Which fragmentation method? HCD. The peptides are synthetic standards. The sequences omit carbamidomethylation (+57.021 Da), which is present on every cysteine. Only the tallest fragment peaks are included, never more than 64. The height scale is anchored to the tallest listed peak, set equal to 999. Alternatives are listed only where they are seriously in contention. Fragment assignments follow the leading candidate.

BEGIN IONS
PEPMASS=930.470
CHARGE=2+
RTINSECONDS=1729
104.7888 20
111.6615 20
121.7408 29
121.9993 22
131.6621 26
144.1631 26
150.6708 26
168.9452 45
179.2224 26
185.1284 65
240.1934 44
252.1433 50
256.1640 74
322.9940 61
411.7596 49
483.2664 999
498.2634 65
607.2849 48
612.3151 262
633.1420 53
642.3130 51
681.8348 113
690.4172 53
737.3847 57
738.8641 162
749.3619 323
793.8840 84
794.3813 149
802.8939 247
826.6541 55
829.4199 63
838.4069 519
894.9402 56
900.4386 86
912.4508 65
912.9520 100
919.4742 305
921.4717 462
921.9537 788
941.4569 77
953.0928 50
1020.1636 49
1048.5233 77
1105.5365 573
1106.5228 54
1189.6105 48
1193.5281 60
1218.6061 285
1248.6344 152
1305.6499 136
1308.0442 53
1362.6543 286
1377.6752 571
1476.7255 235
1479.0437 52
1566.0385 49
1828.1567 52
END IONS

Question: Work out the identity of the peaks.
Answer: y5 = 483.2664, y6 = 612.3151, y7 = 749.3619, y9 = 919.4742, y10 = 1048.5233, y11 = 1105.5365, y12 = 1218.6061, y13 = 1305.6499, y14 = 1362.6543, y14++ = 681.8348, y15 = 1476.7255, y15++ = 738.8641, y16++ = 802.8939, y17++ = 838.4069, y18++ = 894.9402, b2 = 185.1284, b3 = 256.1640, b5 = 498.2634, b7 = 642.3130, b10 = 941.4569, b13 = 1248.6344, b14 = 1377.6752, y16-H2O++ = 793.8840, y16-NH3++ = 794.3813, y17-H2O++ = 829.4199, b8-H2O = 737.3847, p-H2O++ = 921.4717, p-NH3++ = 921.9537

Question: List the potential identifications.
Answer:
1. ALAQNGSLGEGIHEPGGPR (0.99)

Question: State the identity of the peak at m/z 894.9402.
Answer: m/z 894.9402 represents y18++, namely the last 18 residues (LAQNGSLGEGIHEPGGPR), charge 2+.

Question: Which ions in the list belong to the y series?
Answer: y5, y6, y7, y9, y10, y11, y12, y13, y14, y15, y16, y17 and y18.

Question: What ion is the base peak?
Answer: The annotation at m/z 483.2664 is y5, which stands for the last 5 residues (PGGPR), charge 1+.